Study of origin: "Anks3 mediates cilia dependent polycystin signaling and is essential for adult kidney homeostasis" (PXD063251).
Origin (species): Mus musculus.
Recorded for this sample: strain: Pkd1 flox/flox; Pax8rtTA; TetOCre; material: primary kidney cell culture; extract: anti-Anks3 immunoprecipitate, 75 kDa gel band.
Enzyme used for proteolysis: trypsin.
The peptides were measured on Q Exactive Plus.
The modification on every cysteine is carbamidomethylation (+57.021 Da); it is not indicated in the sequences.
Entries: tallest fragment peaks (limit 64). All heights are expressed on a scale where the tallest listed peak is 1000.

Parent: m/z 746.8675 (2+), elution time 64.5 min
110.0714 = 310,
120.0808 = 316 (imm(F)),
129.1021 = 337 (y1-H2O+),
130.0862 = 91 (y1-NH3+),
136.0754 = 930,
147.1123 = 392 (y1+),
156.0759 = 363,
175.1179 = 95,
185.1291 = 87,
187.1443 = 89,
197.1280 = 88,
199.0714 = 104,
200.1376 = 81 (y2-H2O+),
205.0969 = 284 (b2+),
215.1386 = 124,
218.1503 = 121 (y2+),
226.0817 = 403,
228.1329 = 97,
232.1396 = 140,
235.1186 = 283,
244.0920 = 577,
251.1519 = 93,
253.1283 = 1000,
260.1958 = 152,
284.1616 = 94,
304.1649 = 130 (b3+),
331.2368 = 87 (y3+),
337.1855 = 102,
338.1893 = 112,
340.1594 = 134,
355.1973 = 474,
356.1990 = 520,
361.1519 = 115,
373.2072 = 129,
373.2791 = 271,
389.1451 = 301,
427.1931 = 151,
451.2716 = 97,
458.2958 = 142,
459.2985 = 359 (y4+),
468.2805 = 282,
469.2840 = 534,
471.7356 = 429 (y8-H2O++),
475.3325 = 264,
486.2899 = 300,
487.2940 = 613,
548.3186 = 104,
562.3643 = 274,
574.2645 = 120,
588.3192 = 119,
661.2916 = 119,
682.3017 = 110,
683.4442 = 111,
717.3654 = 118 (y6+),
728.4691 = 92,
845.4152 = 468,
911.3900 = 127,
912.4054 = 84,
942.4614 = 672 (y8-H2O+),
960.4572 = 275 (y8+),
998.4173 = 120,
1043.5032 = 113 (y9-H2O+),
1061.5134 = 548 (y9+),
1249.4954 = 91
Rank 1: FGVQTDQEEQLAK
Probability: 99%
Modified residues: none | Theoretical neutral mass: 1491.7205 Da | Cleavages seen: 9 of 12 | Order not fixed by the main ion series: F1-G2, D6-Q7